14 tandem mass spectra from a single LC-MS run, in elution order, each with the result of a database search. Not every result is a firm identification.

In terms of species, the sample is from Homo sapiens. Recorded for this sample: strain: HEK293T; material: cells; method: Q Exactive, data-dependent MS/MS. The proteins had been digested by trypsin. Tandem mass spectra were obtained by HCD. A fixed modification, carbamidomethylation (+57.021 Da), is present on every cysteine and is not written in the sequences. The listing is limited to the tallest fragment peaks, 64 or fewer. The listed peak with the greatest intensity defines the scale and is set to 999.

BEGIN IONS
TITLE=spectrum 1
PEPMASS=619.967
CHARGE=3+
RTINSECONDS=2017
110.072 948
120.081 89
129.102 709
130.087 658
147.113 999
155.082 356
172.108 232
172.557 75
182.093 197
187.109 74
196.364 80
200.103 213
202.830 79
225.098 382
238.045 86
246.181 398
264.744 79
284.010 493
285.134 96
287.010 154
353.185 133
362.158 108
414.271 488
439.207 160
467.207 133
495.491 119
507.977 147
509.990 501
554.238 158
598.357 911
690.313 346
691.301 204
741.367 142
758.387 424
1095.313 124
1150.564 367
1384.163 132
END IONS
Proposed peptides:
1. QAFHSHPGTHCPSPAVK 90%
Modifications: only the fixed ones | Backbone bonds with an ion: 7 of 16
Fragment matches: 147.113 = y1 +K | 246.181 = y2 +V | 414.271 = y4 +PA | 598.357 = y6 +PS | 758.387 = y7 +C | 1150.564 = y11 | 200.103 = b2 +QA | 129.102 = y1-H2O | 130.087 = y1-NH3 | 741.367 = y7-NH3 | 182.093 = b2-H2O | 467.207 = b4-NH3 | 554.238 = b5-NH3 | 690.313 = b6-H2O | 691.301 = b6-NH3 | 172.108 = a2 | 155.082 = int. PG | 225.098 = int. HS | 285.134 = int. FH | 353.185 = int. PSPA | 362.158 = int. HSH | 110.072 = imm(H) | 120.081 = imm(F)

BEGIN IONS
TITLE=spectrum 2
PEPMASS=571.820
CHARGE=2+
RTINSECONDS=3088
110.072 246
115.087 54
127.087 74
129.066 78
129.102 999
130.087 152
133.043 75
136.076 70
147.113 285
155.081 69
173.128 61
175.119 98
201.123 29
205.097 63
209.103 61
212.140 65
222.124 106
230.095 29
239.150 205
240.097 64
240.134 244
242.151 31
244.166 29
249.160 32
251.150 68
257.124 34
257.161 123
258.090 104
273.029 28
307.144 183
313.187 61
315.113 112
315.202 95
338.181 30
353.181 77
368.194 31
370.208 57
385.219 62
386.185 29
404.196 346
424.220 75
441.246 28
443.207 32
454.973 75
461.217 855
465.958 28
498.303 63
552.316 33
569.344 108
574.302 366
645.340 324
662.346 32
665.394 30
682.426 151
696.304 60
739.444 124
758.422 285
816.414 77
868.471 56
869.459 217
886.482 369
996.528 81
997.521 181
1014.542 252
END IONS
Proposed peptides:
1. KQQLAIGPCK 99%
Modifications: only the fixed ones | Backbone bonds with an ion: 9 of 9
Fragment matches: 147.113 = y1 +K | 307.144 = y2 +C | 404.196 = y3 +P | 461.217 = y4 +G | 574.302 = y5 +I | 645.340 = y6 +A | 758.422 = y7 +L | 886.482 = y8 +Q | 1014.542 = y9 +Q | 257.161 = b2 +KQ | 385.219 = b3 +Q | 498.303 = b4 +L | 569.344 = b5 +A | 682.426 = b6 +I | 739.444 = b7 +G | 996.528 = b9 +PC | 129.102 = y1-H2O | 130.087 = y1-NH3 | 386.185 = y3-H2O | 443.207 = y4-H2O | 869.459 = y8-NH3 | 997.521 = y9-NH3 | 239.150 = b2-H2O | 240.134 = b2-NH3 | 368.194 = b3-NH3 | 552.316 = b5-NH3 | 665.394 = b6-NH3 | 127.087 = int. GP-CO | 155.081 = int. GP | 230.095 = int. PC-CO | 242.151 = int. QL | 257.124 = int. QQ | 258.090 = int. PC | 313.187 = int. QLA | 315.113 = int. GPC | 370.208 = int. QQL | 441.246 = int. QQLA | 133.043 = imm(C(cam))

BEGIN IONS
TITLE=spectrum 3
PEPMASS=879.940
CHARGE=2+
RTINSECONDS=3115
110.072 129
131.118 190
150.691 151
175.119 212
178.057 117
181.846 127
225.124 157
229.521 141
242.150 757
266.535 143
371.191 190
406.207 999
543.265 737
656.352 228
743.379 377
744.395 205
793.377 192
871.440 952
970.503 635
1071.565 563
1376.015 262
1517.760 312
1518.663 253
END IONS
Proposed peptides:
1. LQESTQTVQSLHGSSR as its M+1 isotope 80%
2. LQESTQ[Deamidated]TVQSLHGSSR 5%
The 1 Da shift has two readings: isotope or deamidation.
Fragment matches for the leading candidate: 175.119 = y1 +R | 406.207 = y4 +GSS | 543.265 = y5 +H | 656.352 = y6 +L | 743.379 = y7 +S | 871.440 = y8 +Q | 970.503 = y9 +V | 1071.565 = y10 +T | 242.150 = b2 +LQ | 371.191 = b3 +E | 225.124 = b2-NH3 | 110.072 = imm(H)

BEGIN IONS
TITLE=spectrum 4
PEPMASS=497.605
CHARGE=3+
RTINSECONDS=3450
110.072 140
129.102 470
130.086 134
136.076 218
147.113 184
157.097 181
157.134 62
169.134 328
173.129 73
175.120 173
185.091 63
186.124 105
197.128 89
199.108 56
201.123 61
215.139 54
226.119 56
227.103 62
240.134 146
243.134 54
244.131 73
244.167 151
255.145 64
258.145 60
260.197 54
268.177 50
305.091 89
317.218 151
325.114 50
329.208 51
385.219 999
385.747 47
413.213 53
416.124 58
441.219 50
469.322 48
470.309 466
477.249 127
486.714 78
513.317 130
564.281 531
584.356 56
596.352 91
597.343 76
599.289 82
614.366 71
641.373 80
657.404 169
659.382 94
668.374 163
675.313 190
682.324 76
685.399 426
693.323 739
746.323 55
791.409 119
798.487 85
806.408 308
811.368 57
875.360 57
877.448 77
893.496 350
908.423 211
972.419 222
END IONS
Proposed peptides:
1. KRVETALESCGLK 99%
Modifications: only the fixed ones | Backbone bonds with an ion: 9 of 12
Fragment matches: 147.113 = y1 +K | 260.197 = y2 +L | 317.218 = y3 +G | 477.249 = y4 +C | 564.281 = y5 +S | 693.323 = y6 +E | 806.408 = y7 +L | 877.448 = y8 +A | 513.317 = b4 | 614.366 = b5 +T | 685.399 = b6 +A | 798.487 = b7 +L | 129.102 = y1-H2O | 130.086 = y1-NH3 | 675.313 = y6-H2O | 268.177 = b2-NH3 | 596.352 = b5-H2O | 668.374 = b6-NH3 | 657.404 = a6 | 305.091 = int. SCG | 385.219 = int. RVE

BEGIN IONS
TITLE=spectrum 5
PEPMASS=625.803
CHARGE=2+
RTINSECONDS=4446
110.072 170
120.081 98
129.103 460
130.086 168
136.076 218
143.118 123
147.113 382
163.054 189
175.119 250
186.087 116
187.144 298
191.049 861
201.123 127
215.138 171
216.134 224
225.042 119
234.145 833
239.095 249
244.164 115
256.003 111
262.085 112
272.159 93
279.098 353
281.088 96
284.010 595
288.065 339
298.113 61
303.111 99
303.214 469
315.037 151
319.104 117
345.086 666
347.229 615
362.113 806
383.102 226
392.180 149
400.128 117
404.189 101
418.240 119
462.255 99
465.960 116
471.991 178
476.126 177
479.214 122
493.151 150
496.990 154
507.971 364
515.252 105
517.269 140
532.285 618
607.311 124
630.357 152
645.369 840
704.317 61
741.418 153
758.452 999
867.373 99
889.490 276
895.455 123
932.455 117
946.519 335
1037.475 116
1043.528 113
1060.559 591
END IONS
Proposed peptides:
1. [Carbamyl]-M[Oxidation]NGMLLNDRK 99%
Modifications: carbamylation on the N-terminus and oxidation on M1 | Backbone bonds with an ion: 9 of 9
Fragment matches: 147.113 = y1 +K | 303.214 = y2 +R | 418.240 = y3 +D | 532.285 = y4 +N | 645.369 = y5 +L | 758.452 = y6 +L | 889.490 = y7 +M | 946.519 = y8 +G | 1060.559 = y9 +N | 191.049 = b1 +[Carbamyl]-M[Oxidation] | 362.113 = b3 +NG | 493.151 = b4 +M | 129.103 = y1-H2O | 130.086 = y1-NH3 | 515.252 = y4-NH3 | 741.418 = y6-NH3 | 1043.528 = y9-NH3 | 288.065 = b2-NH3 | 298.113 = b3-CH4SO | 345.086 = b3-NH3 | 476.126 = b4-NH3 | 163.054 = a1 | 303.111 = int. NGM

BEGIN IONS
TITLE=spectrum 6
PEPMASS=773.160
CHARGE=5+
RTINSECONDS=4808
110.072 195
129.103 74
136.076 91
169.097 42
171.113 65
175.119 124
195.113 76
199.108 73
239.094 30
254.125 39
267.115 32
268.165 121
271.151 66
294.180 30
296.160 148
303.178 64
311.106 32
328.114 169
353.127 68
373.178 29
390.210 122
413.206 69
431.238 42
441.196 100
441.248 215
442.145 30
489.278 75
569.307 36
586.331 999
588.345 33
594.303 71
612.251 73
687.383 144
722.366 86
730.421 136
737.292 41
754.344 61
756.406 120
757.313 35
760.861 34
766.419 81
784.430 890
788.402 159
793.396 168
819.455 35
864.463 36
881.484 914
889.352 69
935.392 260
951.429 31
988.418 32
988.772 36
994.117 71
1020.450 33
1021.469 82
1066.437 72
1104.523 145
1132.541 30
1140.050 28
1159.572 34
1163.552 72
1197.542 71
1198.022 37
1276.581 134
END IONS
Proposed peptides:
1. NRPGLSYHYAHSHLAEEEGEDKEDSQ[Deamidated]PPTPVSQR 70%
2. NRPGLSYHYAHSHLAEEEGEDKEDSQPPTPVSQR as its M+1 isotope 15%
The 1 Da shift has two readings: isotope or deamidation.
Fragment matches for the leading candidate: 175.119 = y1 +R | 303.178 = y2 +Q | 390.210 = y3 +S | 489.278 = y4 +V | 586.331 = y5 +P | 687.383 = y6 +T | 784.430 = y7 +P | 881.484 = y8 +P | 441.248 = y8(2+) | 271.151 = b2 +NR | 788.402 = b7 | 1159.572 = b10 +HYA | 760.861 = b13(2+) +HSH | 951.429 = b25(3+) | 373.178 = y3-NH3 | 569.307 = y5-NH3 | 766.419 = y7-H2O | 864.463 = y8-NH3 | 254.125 = b2-NH3 | 171.113 = int. GL | 195.113 = int. PP | 199.108 = int. PT | 268.165 = int. PGL | 296.160 = int. PPT | 110.072 = imm(H) | 136.076 = imm(Y)

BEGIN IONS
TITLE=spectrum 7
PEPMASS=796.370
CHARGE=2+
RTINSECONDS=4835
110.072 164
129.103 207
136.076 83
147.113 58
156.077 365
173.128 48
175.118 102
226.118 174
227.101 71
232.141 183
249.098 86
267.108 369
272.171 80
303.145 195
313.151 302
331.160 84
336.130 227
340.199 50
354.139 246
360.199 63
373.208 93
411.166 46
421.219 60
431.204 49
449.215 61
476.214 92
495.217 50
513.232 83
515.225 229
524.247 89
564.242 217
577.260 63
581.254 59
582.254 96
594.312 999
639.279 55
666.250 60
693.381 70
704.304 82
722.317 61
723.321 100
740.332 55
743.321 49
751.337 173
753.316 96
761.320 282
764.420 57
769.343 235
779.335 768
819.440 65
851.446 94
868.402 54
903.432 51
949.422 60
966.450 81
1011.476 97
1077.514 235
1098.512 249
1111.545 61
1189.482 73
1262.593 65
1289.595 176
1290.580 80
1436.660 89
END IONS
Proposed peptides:
1. [Carbamyl]-SISYSCSAVPHQGR 99%
Modifications: carbamylation on the N-terminus | Backbone bonds with an ion: 10 of 13
Fragment matches: 175.118 = y1 +R | 232.141 = y2 +G | 360.199 = y3 +Q | 594.312 = y5 +PH | 693.381 = y6 +V | 764.420 = y7 +A | 851.446 = y8 +S | 1011.476 = y9 +C | 1098.512 = y10 +S | 331.160 = b3 +[Carbamyl]-SIS | 581.254 = b5 +YS | 226.118 = b2-H2O | 313.151 = b3-H2O | 476.214 = b4-H2O | 110.072 = imm(H) | 136.076 = imm(Y)

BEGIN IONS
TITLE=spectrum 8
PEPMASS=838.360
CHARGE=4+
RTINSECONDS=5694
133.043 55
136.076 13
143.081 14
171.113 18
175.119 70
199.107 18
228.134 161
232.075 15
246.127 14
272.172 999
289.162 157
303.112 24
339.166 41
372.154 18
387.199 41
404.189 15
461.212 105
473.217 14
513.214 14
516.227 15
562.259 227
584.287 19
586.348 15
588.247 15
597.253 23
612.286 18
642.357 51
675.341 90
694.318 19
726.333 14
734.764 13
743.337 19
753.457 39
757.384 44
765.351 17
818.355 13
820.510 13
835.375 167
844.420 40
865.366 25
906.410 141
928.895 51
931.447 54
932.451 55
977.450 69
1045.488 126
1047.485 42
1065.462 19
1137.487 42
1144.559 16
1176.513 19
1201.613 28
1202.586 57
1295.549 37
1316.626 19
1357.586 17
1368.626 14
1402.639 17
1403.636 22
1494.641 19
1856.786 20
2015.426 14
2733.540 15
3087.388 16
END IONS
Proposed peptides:
1. AAEAHVDAHYYEQNEQPTGTCAACITGDNR as its M+1 isotope 90%
Modifications: only the fixed ones | Backbone bonds with an ion: 17 of 29
Fragment matches: 175.119 = y1 +R | 289.162 = y2 +N | 404.189 = y3 +D | 461.212 = y4 +G | 562.259 = y5 +T | 675.341 = y6 +I | 835.375 = y7 +C | 906.410 = y8 +A | 977.450 = y9 +A | 1137.487 = y10 +C | 1295.549 = y12 +GT | 143.081 = b2 +AA | 694.318 = b7 | 765.351 = b8 +A | 1065.462 = b10 +HY | 1357.586 = b12 +YE | 1856.786 = b16 | 928.895 = b16(2+) | 818.355 = y7-NH3 | 303.112 = int. CAA | 372.154 = int. EQN | 588.247 = int. PTGTCA | 133.043 = imm(C(cam)) | 136.076 = imm(Y)

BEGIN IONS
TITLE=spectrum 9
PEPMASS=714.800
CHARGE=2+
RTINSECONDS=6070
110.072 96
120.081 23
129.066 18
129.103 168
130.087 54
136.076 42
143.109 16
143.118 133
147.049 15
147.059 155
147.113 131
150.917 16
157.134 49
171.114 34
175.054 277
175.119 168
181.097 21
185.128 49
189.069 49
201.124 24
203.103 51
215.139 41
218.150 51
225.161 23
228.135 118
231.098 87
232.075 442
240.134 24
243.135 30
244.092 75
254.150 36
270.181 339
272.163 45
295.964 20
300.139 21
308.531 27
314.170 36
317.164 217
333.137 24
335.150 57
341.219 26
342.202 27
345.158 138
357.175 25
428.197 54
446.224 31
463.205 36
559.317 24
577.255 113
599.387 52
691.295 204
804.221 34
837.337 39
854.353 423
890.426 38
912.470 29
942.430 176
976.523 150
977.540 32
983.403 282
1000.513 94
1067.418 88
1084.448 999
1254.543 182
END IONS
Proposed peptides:
1. [Carbamyl]-MGITEYNNQCR 90%
Modifications: carbamylation on the N-terminus | Backbone bonds with an ion: 10 of 10
Fragment matches: 175.119 = y1 +R | 335.150 = y2 +C | 463.205 = y3 +Q | 577.255 = y4 +N | 691.295 = y5 +N | 854.353 = y6 +Y | 983.403 = y7 +E | 1084.448 = y8 +T | 1254.543 = y10 +GI | 175.054 = b1 +[Carbamyl]-M | 232.075 = b2 +G | 345.158 = b3 +I | 837.337 = y6-NH3 | 1067.418 = y8-NH3 | 428.197 = b4-H2O | 147.059 = a1 | 317.164 = a3 | 143.118 = int. GI-CO | 171.114 = int. GI | 203.103 = int. TE-CO | 215.139 = int. IT | 231.098 = int. TE | 254.150 = int. GIT-H2O | 272.163 = int. GIT | 136.076 = imm(Y)

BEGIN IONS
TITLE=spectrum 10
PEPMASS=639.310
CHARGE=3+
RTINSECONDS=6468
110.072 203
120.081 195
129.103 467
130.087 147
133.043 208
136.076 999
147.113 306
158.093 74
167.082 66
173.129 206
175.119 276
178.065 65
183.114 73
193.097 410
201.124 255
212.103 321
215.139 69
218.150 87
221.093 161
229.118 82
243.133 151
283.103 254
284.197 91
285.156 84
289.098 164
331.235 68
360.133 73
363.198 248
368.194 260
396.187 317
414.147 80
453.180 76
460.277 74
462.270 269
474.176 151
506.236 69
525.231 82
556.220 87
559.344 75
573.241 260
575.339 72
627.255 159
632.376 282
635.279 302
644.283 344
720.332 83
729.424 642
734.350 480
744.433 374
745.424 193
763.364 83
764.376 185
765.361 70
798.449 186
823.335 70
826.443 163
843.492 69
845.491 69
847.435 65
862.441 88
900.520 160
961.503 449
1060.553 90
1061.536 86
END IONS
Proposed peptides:
1. CQANVAPNCGVNAVELAK as its M+1 isotope 90%
Modifications: only the fixed ones | Backbone bonds with an ion: 14 of 17
Fragment matches: 147.113 = y1 +K | 218.150 = y2 +A | 331.235 = y3 +L | 460.277 = y4 +E | 559.344 = y5 +V | 744.433 = y7 +NA | 843.492 = y8 +V | 900.520 = y9 +G | 1060.553 = y10 +C | 289.098 = b2 +CQ | 360.133 = b3 +A | 474.176 = b4 +N | 573.241 = b5 +V | 644.283 = b6 +A | 129.103 = y1-H2O | 130.087 = y1-NH3 | 201.124 = y2-NH3 | 556.220 = b5-NH3 | 627.255 = b6-NH3 | 133.043 = a1 | 285.156 = int. ANV

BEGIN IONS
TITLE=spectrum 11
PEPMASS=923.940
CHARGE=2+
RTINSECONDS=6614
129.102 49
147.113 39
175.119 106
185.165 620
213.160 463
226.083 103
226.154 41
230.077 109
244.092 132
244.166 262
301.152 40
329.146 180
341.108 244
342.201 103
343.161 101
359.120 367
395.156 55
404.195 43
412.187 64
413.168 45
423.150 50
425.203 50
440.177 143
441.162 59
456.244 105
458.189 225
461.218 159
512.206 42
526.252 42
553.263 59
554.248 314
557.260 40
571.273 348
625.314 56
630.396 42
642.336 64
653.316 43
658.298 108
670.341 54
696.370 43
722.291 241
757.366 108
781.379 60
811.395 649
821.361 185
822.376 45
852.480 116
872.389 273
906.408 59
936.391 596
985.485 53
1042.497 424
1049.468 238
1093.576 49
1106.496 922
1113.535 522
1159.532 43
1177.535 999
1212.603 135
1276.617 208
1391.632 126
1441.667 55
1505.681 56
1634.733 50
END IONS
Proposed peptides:
1. LVENDVAGIDVNM[Oxidation]GCPK 99%
Modifications: oxidation on M13 | Backbone bonds with an ion: 14 of 16
Fragment matches: 147.113 = y1 +K | 244.166 = y2 +P | 404.195 = y3 +C | 461.218 = y4 +G | 722.291 = y6 +NM[Oxidation] | 821.361 = y7 +V | 936.391 = y8 +D | 1049.468 = y9 +I | 1106.496 = y10 +G | 1177.535 = y11 +A | 1276.617 = y12 +V | 1391.632 = y13 +D | 1505.681 = y14 +N | 1634.733 = y15 +E | 213.160 = b2 +LV | 342.201 = b3 +E | 456.244 = b4 +N | 571.273 = b5 +D | 670.341 = b6 +V | 129.102 = y1-H2O | 226.154 = y2-H2O | 658.298 = y6-CH4SO | 757.366 = y7-CH4SO | 872.389 = y8-CH4SO | 1042.497 = y10-CH4SO | 1113.535 = y11-CH4SO | 1159.532 = y11-H2O | 1212.603 = y12-CH4SO | 1441.667 = y14-CH4SO | 553.263 = b5-H2O | 554.248 = b5-NH3 | 653.316 = b6-NH3 | 781.379 = b8-NH3 | 185.165 = a2 | 226.083 = int. EN-H2O | 230.077 = int. ND | 244.092 = int. EN | 329.146 = int. NDV | 341.108 = int. END-H2O | 343.161 = int. VEN | 359.120 = int. END | 458.189 = int. VEND

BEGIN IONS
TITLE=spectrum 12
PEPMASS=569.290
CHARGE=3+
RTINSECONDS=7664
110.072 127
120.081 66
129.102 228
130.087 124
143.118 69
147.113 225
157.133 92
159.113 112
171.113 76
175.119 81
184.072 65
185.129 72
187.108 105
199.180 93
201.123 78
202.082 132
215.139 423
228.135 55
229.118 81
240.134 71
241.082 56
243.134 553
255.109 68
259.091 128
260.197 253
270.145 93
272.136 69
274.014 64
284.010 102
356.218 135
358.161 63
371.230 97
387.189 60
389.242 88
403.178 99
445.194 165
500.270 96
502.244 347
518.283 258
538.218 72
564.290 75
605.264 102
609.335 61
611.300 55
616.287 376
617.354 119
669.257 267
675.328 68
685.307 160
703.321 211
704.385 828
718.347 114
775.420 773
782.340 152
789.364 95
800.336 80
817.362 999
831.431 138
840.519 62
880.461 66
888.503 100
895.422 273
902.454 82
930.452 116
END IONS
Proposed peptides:
1. DRMVNSNLASVEELK as its M+1 isotope 90%
Modifications: none | Backbone bonds with an ion: 13 of 14
Fragment matches: 147.113 = y1 +K | 260.197 = y2 +L | 389.242 = y3 +E | 518.283 = y4 +E | 617.354 = y5 +V | 704.385 = y6 +S | 775.420 = y7 +A | 888.503 = y8 +L | 272.136 = b2 +DR | 403.178 = b3 +M | 502.244 = b4 +V | 616.287 = b5 +N | 703.321 = b6 +S | 817.362 = b7 +N | 930.452 = b8 +L | 129.102 = y1-H2O | 130.087 = y1-NH3 | 371.230 = y3-H2O | 500.270 = y4-H2O | 255.109 = b2-NH3 | 685.307 = b6-H2O | 800.336 = b7-NH3 | 675.328 = a6 | 789.364 = a7 | 902.454 = a8 | 157.133 = int. LA-CO | 159.113 = int. SV-CO | 184.072 = int. NS-H2O | 185.129 = int. LA | 187.108 = int. SV | 201.123 = int. VE-CO | 202.082 = int. NS | 228.135 = int. NL | 229.118 = int. VE | 241.082 = int. EE-H2O | 259.091 = int. EE | 358.161 = int. VEE | 387.189 = int. ASVE | 445.194 = int. SVEE
Likely interfering peptide: LELIMDEM[Oxidation]K [z=2] - 243.134 = b2 | 356.218 = b3 | 538.218 = y4 | 669.257 = y5 | 782.340 = y6 | 895.422 = y7

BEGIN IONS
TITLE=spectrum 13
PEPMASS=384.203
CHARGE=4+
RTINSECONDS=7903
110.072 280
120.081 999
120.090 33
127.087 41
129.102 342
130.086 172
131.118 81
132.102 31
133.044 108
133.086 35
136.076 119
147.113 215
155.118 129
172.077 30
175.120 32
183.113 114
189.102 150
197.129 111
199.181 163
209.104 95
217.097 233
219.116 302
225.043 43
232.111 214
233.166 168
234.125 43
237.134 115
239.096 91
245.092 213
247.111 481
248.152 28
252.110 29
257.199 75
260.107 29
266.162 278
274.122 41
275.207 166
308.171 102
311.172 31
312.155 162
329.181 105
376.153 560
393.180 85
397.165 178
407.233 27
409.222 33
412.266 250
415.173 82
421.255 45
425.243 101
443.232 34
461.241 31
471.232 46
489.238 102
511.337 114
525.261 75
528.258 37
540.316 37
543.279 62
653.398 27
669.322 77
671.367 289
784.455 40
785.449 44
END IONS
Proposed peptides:
1. M[Oxidation]VEINFLCVHKK 99%
Modifications: oxidation on M1 | Backbone bonds with an ion: 9 of 11
Fragment matches: 147.113 = y1 +K | 275.207 = y2 +K | 412.266 = y3 +H | 511.337 = y4 +V | 671.367 = y5 +C | 784.455 = y6 +L | 247.111 = b2 +M[Oxidation]V | 376.153 = b3 +E | 489.238 = b4 +I | 129.102 = y1-H2O | 130.086 = y1-NH3 | 257.199 = y2-H2O | 183.113 = b2-CH4SO | 312.155 = b3-CH4SO | 425.243 = b4-CH4SO | 471.232 = b4-H2O | 219.116 = a2 | 461.241 = a4 | 232.111 = int. CV-CO | 237.134 = int. VH | 260.107 = int. CV | 266.162 = int. HK | 274.122 = int. LC | 397.165 = int. CVH | 525.261 = int. CVHK | 110.072 = imm(H) | 120.081 = imm(F) | 133.044 = imm(C(cam))

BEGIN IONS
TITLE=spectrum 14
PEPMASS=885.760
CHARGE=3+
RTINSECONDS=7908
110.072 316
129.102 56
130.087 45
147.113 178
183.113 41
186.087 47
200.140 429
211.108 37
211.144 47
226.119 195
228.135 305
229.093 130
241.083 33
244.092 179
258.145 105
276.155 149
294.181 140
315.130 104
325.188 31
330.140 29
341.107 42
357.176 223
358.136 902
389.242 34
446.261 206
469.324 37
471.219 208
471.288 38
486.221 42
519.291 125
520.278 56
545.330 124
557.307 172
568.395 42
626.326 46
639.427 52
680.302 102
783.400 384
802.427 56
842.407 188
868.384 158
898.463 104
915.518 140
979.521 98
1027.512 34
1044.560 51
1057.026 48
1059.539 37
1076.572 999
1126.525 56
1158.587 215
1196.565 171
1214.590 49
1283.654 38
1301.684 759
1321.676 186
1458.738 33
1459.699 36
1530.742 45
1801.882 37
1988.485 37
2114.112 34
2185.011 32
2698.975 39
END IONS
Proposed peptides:
1. NLEEGHSSTVAAHYNELQEVGLEK as its M+1 isotope 75%
2. NLEEGHSSTVAAHYN[Deamidated]ELQEVGLEK 15%
The 1 Da shift has two readings: isotope or deamidation.
Fragment matches for the leading candidate: 147.113 = y1 +K | 276.155 = y2 +E | 389.242 = y3 +L | 446.261 = y4 +G | 545.330 = y5 +V | 802.427 = y7 +QE | 915.518 = y8 +L | 1044.560 = y9 +E | 1158.587 = y10 +N | 1321.676 = y11 +Y | 1458.738 = y12 +H | 228.135 = b2 +NL | 357.176 = b3 +E | 486.221 = b4 +E | 680.302 = b6 +GH | 1196.565 = b12 | 129.102 = y1-H2O | 130.087 = y1-NH3 | 258.145 = y2-H2O | 211.108 = b2-NH3 | 200.140 = a2 | 110.072 = imm(H)